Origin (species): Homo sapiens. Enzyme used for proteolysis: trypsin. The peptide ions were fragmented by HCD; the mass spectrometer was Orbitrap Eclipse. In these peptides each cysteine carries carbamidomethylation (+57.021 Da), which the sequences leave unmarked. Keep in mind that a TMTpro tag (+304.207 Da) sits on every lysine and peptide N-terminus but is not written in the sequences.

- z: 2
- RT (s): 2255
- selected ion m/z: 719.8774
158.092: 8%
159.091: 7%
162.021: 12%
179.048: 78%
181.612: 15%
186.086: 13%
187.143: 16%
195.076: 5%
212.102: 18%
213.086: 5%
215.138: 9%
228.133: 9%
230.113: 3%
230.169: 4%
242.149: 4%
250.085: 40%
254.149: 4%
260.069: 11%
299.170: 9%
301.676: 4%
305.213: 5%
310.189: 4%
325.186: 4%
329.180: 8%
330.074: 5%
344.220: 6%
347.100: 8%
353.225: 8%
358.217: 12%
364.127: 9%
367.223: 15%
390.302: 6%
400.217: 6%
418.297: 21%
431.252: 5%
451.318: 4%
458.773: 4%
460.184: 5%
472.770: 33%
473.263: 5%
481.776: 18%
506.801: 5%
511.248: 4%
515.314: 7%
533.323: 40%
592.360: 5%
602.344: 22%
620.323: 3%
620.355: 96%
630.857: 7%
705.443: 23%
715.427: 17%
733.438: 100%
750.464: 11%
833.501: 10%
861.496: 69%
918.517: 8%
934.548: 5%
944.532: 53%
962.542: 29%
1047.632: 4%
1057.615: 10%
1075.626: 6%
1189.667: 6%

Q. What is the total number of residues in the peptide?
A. 10 residues.

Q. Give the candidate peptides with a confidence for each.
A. LDSLQTLNAC (prob. 99%)

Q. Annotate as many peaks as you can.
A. 179.048 is y1 +C, 250.085 is y2 +A, 364.127 is y3 +N, 418.297 is b1 +L, 533.323 is b2 +D, 620.355 is b3 +S, 733.438 is b4 +L, 861.496 is b5 +Q, 962.542 is b6 +T, 1075.626 is b7 +L, 1189.667 is b8 +N, 347.100 is y3-17, 460.184 is y4-17, 515.314 is b2-18, 602.344 is b3-18, 715.427 is b4-18, 944.532 is b6-18, 1057.615 is b7-18, 390.302 is a1, 592.360 is a3, 705.443 is a4, 833.501 is a5, 934.548 is a6, 1047.632 is a7, 158.092 is internal-NA-28, 186.086 is internal-NA, 187.143 is internal-TL-28, 212.102 is internal-QT-18, 215.138 is internal-TL, 228.133 is internal-LN, 230.113 is internal-QT, 242.149 is internal-LQ, 299.170 is internal-LNA, 329.180 is internal-SLQ, 400.217 is internal-TLNA, 305.213 is intact tag

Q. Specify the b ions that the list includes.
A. b1, b2, b3, b4, b5, b6, b7 and b8.

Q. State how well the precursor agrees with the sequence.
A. m/z calculated: 719.8802. Resulting error: -3.9 ppm.